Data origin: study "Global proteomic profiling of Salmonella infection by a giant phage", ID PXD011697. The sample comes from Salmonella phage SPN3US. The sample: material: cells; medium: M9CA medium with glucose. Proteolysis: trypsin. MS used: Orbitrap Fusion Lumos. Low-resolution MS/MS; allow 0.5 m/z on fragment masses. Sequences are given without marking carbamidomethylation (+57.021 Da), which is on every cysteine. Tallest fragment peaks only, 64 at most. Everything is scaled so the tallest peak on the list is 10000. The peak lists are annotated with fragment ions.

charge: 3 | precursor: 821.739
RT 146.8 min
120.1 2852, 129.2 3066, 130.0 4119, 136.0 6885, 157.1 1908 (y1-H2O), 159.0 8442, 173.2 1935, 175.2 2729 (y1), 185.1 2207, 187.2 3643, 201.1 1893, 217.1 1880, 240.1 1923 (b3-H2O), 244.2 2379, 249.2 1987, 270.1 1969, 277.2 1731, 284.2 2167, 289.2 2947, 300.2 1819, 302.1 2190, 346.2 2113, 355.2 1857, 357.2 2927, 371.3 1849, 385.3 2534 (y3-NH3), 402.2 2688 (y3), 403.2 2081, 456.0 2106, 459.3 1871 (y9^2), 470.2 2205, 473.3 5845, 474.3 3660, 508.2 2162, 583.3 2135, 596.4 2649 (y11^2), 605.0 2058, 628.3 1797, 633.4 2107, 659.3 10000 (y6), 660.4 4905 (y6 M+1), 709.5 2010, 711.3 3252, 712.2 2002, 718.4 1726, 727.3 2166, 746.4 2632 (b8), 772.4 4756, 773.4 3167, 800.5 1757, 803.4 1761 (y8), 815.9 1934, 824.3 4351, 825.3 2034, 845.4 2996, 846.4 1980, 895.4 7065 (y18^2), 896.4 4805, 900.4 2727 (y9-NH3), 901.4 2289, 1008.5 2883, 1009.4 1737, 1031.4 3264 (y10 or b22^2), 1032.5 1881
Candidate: IGSSCIGASVIGGICNNSGGSLVQR
Probability correct: 0.95
Modified residues: only the fixed ones
Elemental formula: C99H171N33O36S2
Theoretical neutral mass: 2462.2006 Da
Bond coverage: 8 of 24
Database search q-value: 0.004
Observed mass: 2462.195 Da
Termini: one end was not made by the enzyme
Order taken from the database: I1-G7, S9-I14, C15-N16, S18-G19, G20-L22, V23-Q24